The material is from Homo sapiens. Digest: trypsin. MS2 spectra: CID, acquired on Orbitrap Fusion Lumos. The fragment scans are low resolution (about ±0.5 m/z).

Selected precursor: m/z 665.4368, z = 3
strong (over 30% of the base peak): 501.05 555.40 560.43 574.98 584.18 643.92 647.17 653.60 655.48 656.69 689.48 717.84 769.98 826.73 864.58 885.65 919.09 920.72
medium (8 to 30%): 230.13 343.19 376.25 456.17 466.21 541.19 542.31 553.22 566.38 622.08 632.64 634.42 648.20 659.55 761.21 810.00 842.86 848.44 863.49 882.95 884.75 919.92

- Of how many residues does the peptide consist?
  Length: 12 residues.

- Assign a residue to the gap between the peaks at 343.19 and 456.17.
  The difference is 112.98, which corresponds to leucine or isoleucine (L/I), residue mass 113.08.

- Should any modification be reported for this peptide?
  Yes, the peptide has a TMT 6/10/11-plex tag on the N-terminus, a TMT 6/10/11-plex tag on K6 and a TMT 6/10/11-plex tag on K12.

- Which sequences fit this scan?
  (tmt)-IIQAPK(tmt)PVEAIK(tmt)
Assignment confidence: secure
Lower-ranked matches: none close

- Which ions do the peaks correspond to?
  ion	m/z
b6++	555.40
y11++	826.73
y6	885.65
b9++	717.84
b8++	653.60
b4	655.48
y4	689.48
y3	560.43
y10++	769.98
b1	343.19
b11++	810.00
b3-H2O	566.38
y1	376.25
prec-H2O+++	659.55
b2	456.17
y10-H2O++	761.21
y7++	622.08

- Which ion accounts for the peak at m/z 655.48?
  m/z: 655.48 | Ion: b4 | Description: the first 4 residues (IIQA), charge 1+

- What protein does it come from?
  Cysteine and histidine-rich domain-containing protein 1 (CHORDC1, Q9UHD1), residues 96 to 107.

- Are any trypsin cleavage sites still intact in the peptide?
  The peptide contains none.

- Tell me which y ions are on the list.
  y1, y3, y4, y6, y7, y10 and y11.